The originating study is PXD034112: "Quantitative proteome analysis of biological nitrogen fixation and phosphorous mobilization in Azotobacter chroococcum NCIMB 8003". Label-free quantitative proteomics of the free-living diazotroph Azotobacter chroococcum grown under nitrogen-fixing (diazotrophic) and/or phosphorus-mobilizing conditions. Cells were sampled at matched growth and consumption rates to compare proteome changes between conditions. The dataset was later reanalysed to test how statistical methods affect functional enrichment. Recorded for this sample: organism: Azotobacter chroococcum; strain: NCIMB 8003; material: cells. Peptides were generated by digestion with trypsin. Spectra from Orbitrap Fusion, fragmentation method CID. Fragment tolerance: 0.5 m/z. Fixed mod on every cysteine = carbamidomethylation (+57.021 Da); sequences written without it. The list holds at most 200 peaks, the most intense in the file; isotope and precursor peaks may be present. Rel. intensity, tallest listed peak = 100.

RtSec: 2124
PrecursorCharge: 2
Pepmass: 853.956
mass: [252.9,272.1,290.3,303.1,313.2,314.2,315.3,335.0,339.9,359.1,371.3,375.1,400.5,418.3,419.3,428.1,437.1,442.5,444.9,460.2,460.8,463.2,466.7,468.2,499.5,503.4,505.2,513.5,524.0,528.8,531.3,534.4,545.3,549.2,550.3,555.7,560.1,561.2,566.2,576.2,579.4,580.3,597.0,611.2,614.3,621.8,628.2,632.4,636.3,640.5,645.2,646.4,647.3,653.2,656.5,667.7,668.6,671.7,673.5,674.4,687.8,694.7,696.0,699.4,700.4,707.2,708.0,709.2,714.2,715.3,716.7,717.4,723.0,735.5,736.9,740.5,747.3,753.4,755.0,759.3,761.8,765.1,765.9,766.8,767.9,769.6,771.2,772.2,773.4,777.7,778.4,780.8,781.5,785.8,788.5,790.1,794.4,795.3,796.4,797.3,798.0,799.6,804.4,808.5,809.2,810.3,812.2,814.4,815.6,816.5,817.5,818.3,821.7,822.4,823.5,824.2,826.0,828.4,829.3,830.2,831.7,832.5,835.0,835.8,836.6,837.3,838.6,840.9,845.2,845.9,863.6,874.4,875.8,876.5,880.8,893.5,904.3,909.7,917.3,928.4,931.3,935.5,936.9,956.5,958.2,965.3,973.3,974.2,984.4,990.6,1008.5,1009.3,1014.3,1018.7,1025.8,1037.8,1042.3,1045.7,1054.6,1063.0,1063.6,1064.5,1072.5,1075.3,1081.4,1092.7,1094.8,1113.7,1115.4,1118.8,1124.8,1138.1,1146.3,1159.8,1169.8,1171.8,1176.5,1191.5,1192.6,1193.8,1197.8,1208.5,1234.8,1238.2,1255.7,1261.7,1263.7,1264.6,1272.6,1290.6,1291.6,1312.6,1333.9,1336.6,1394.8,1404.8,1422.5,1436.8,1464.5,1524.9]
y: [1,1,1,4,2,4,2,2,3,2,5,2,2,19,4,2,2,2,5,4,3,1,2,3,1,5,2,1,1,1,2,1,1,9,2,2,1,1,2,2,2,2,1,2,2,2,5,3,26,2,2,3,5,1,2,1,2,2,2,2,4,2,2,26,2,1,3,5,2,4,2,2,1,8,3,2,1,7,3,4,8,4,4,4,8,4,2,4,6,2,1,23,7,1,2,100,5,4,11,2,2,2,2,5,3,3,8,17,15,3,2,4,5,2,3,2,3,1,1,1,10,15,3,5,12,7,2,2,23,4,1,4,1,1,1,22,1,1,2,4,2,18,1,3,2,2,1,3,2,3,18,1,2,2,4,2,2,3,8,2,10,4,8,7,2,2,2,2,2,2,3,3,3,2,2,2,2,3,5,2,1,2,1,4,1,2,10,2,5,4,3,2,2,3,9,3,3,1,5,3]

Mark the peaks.
y4 = 503.4, y5 = 632.4, y7 = 893.5, y8 = 1008.5, y12 = 1336.6, b3 = 371.3, b7 = 699.4, b8 = 814.4, b9 = 928.4, b13 = 1404.8, y8-18 = 990.6, b8-18 = 796.4, precursor-18^2 = 845.2, b7 13C = 700.4, y8 13C = 1009.3

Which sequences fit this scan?
TLRAAADDNFESLRK
Estimated confidence: 0.99

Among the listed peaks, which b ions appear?
b3, b7, b8, b9 and b13.

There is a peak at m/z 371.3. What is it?
The peak at m/z 371.3 is the ion b3, which here means the first 3 residues (TLR), charge 1+.

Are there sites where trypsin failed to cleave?
2; cleavage was missed after R3 and R14.